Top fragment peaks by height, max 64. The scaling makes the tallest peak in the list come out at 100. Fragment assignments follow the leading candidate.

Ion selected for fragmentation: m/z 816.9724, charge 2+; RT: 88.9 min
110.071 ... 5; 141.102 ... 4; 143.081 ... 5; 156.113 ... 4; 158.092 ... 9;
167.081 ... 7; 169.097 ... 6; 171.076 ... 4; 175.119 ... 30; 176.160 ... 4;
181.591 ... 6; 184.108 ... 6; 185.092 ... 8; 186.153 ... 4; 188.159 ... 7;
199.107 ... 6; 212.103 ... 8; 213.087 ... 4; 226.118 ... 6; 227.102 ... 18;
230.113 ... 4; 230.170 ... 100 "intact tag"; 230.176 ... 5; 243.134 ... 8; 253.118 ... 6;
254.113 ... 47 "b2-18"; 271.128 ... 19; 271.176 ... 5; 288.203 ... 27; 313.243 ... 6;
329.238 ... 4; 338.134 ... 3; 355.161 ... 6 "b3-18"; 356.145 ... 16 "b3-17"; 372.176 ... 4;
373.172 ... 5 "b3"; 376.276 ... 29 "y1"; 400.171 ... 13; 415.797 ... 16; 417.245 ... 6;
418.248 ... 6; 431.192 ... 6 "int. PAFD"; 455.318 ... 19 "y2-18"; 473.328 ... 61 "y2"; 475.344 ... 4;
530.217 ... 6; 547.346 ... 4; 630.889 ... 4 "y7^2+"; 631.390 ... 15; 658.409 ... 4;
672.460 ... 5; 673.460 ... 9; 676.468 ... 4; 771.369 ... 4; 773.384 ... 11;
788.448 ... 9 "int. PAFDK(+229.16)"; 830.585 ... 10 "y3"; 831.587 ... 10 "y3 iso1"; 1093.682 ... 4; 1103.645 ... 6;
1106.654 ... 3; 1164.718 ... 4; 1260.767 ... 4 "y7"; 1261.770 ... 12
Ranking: {"(+42.01)-TQTPAFDK(+229.16)PK(+229.16)": 0.90}
PTMs: acetylation on the N-terminus, a TMT 6/10/11-plex tag on K8 and a TMT 6/10/11-plex tag on K10
Monoisotopic mass: 1631.9289 Da
Backbone bonds with an ion: 4 of 9
Species: Sus scrofa
Neutral mass: 1631.930 Da

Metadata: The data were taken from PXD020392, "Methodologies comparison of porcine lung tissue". This sample is of Sus scrofa domesticus origin. Sample details: material: lung tissue; tmt mix: control and hydrogen sulfide inhalation lung samples; fraction: fraction 4. The peptides come from proteins digested with trypsin. The measurements used Orbitrap Fusion Lumos as the mass spectrometer and HCD for fragmentation.